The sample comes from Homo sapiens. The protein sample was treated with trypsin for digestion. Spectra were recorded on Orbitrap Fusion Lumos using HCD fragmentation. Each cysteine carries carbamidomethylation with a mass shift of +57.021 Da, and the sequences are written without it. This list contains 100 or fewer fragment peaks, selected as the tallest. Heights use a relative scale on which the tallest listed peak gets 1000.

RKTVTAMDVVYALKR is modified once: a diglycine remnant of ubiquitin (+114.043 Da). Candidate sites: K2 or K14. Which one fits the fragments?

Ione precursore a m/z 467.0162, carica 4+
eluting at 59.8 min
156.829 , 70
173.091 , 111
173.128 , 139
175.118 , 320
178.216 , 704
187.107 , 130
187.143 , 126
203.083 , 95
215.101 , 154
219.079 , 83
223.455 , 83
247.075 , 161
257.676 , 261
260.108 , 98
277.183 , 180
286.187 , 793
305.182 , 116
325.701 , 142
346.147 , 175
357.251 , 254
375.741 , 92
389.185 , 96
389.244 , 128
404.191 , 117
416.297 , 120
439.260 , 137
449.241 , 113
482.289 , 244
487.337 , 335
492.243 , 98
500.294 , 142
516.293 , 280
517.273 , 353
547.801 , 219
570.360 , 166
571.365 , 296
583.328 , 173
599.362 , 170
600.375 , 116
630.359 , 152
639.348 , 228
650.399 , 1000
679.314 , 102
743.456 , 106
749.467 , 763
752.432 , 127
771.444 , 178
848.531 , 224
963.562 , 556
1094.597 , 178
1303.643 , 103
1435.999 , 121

With the modification at K2, the peptide reads RK[GG]TVTAMDVVYALKR. The observation of y5 at 650.399, y6 at 749.467 and y8 at 963.562 is consistent with K2 and inconsistent with K14.

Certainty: firm, 99%
Annotated peaks: internal TA (173.091), y1 (175.118), internal DV-CO (187.107), internal AM (203.083), internal DV (215.101), internal MD-CO (219.079), internal MD (247.075), y2-NH3 (286.187), y5++ (325.701), y3 (416.297), y8++ (482.289), y4 (487.337), b3 (500.294), y9++ (547.801), a4 (571.365), y10++ (583.328), b4 (599.362), y5 (650.399), a6 (743.456), y6 (749.467), b6 (771.444), y7 (848.531), y8 (963.562), y9 (1094.597)